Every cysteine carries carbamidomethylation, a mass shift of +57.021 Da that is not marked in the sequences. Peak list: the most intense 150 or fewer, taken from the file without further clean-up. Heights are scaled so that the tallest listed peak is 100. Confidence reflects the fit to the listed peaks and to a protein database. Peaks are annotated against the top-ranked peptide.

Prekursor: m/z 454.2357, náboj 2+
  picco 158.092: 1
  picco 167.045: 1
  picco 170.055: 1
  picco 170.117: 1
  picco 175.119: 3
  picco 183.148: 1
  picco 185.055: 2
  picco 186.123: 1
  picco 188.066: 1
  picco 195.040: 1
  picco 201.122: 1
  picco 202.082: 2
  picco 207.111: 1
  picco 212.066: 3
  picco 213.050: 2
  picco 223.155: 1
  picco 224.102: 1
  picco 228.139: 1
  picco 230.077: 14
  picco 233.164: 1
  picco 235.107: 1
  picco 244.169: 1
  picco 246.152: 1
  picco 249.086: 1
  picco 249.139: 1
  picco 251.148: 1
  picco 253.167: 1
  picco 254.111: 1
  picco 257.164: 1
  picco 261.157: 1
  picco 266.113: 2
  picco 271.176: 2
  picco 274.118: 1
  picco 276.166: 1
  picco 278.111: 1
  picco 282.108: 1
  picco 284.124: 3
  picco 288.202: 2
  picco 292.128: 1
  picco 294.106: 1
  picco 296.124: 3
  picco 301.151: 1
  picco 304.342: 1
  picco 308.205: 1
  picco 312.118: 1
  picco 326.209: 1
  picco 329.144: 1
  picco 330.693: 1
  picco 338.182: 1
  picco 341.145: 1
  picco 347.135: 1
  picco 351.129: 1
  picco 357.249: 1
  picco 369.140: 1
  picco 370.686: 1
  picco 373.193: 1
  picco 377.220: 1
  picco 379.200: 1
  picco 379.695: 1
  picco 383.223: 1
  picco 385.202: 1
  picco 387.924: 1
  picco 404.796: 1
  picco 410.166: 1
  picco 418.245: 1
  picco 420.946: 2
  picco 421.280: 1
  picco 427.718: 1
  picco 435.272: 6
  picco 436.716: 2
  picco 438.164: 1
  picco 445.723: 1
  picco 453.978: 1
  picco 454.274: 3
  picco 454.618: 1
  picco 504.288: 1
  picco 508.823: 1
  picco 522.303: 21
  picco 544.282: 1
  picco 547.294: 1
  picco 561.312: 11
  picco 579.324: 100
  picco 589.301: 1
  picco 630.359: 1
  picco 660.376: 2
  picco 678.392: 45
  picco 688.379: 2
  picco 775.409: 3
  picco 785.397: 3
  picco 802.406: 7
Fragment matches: 175.119 is y(1) | 288.202 is y(2) | 435.272 is y(3) | 522.303 is y(4) | 579.324 is y(5) | 678.392 is y(6) | 230.077 is b(2) | 329.144 is b(3) | 158.092 is y(1)-17 | 271.176 is y(2)-17 | 418.245 is y(3)-17 | 504.288 is y(4)-18 | 561.312 is y(5)-18 | 660.376 is y(6)-18 | 330.693 is y(6)-18^2+ | 775.409 is y(7)-17 | 212.066 is b(2)-18 | 213.050 is b(2)-17 | 312.118 is b(3)-17 | 369.140 is b(4)-17 | 202.082 is a(2) | 301.151 is a(3) | 445.723 is precursor-17^2+ | 207.111 is internal-SF-28 | 233.164 is internal-FL-28 | 235.107 is internal-SF | 261.157 is internal-FL | 274.118 is internal-GSF-18 | 292.128 is internal-GSF
Candidates, best first:
1. DNVGSFLR - 99%
Modified residues: none | Molecular formula: C39H62N12O13 | Theoretical neutral mass: 906.4559 Da | Cleavages seen: 6 of 7 | Taxon: Physcomitrium patens | Stretches of unproven order: D1-N2

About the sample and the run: The sample derives from Physcomitrium patens. The proteins had been digested by trypsin. MS used: LTQ Orbitrap Velos.